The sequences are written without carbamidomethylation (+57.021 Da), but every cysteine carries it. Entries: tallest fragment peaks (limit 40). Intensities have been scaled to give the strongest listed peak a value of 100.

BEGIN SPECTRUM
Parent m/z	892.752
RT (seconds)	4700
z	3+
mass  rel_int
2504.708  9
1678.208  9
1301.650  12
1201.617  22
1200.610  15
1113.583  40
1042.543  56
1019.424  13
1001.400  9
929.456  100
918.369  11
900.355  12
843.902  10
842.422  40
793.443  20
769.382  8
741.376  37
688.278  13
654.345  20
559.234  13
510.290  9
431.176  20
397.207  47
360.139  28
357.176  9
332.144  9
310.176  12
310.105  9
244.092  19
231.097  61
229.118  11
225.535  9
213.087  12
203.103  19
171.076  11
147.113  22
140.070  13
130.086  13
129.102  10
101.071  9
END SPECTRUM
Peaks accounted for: [(929.46, "y9"), (231.10, "b2"), (1042.54, "y10"), (397.21, "y3"), (1113.58, "y11"), (842.42, "y8"), (741.38, "y7"), (360.14, "b3"), (147.11, "y1"), (1201.62, "y12+i"), (654.35, "y6"), (431.18, "b4"), (203.10, "a2"), (244.09, "int DQ"), (1200.61, "y12"), (1019.42, "b9"), (559.23, "b5"), (130.09, "y1-NH3"), (688.28, "b6"), (310.18, "y2"), (213.09, "b2-H2O"), (900.36, "b8-H2O"), (1301.65, "y13"), (229.12, "int LD"), (918.37, "b8"), (129.10, "y1-H2O"), (1001.40, "b9-H2O"), (101.07, "imm. Q"), (332.14, "a3"), (510.29, "y4"), (357.18, "int LDQ")]
Candidate: TEEAQETETLDQTSALSTSGSISYK, probability 0.99
Monoisotopic mass: 2675.2297 Da
Matched intensity: 88%
Backbone bonds with an ion: 19 of 24
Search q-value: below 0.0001
Neutral mass: 2675.234 Da
Stretches of unproven order: T1-E2, T7-E8, L10-Q12, G20-S21

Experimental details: The sample: organism: Arabidopsis thaliana; strain: Col-0; material: purified chloroplasts from rosette leaves; time: about 9 weeks after sowing; medium: potting mix, short day (10 h light); extract: PreOmics iST lysis, S-trap tryptic digest. Peptides were produced with trypsin as the protease. Instrument = Q Exactive HF; fragmentation = HCD.